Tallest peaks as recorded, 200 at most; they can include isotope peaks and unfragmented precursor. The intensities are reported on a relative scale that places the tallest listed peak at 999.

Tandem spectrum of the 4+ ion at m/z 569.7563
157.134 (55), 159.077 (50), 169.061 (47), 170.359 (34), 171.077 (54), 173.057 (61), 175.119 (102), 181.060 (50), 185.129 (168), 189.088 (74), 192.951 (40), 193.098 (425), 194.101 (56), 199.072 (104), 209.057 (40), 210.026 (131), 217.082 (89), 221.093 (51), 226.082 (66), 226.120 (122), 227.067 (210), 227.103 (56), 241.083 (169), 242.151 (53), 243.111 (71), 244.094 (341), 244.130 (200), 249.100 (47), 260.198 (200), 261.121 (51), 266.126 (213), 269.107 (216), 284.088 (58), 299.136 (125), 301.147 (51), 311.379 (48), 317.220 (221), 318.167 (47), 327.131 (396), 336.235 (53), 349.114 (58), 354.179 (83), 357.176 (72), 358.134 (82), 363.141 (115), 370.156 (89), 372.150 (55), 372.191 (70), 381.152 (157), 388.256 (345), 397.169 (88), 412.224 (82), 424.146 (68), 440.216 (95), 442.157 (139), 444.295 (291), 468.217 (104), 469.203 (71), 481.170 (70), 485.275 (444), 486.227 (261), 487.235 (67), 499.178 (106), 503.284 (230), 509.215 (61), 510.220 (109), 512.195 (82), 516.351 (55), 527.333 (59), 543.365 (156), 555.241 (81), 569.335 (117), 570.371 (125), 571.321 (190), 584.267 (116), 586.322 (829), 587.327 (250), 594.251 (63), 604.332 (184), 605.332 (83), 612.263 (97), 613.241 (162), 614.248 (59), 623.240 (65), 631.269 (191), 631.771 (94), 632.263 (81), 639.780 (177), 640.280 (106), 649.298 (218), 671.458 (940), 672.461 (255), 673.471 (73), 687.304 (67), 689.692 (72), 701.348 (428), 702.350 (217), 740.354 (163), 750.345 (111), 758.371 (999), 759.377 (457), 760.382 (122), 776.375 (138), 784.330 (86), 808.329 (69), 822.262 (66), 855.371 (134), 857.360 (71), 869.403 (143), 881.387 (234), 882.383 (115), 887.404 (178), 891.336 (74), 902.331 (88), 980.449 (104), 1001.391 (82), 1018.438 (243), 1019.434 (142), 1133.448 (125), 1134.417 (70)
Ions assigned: nothing assigned
Call: none found

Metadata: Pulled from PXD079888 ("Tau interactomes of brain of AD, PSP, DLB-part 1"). The sample was sourced from Homo sapiens. The sample: material: postmortem brain; clinical group: dementia with Lewy bodies; treatment: pull-down with T18 anti-misfolded tau antibody. Digestion was done with trypsin. The spectra come from Q Exactive, and fragmentation was by HCD.